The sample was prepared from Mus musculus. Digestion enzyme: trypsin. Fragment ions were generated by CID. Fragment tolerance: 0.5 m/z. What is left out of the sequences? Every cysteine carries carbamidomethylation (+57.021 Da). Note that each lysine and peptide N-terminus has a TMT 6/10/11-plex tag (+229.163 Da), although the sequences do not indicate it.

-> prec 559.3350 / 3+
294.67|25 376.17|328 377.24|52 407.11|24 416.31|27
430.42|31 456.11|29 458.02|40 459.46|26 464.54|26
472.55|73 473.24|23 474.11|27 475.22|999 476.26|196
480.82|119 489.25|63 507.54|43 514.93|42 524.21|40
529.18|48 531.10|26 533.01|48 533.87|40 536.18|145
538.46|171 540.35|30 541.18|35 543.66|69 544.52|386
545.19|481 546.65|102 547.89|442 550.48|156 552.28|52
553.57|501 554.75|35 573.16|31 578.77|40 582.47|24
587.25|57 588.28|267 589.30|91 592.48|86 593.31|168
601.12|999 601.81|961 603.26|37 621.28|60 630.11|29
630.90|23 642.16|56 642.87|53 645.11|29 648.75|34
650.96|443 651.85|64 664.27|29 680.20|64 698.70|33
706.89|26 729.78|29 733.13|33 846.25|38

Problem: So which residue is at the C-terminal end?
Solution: K, that is, lysine.

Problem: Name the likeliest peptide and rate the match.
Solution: NFQINNQIVK
Confidence: confident

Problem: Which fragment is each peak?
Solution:
475.22 → y2
601.12 → b8 2+
553.57 → parent-H2O 3+
545.19 → b7 2+
650.96 → b9 2+
376.17 → y1
588.28 → y3
476.26 → y2 iso1
593.31 → y8 2+
536.18 → b7-H2O 2+ or b7-NH3 2+
480.82 → b6 2+
589.30 → y3 iso1
592.48 → b8-H2O 2+
377.24 → y1 iso1

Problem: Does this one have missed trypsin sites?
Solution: Zero missed sites.

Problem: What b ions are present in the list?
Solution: b6, b7, b8 and b9.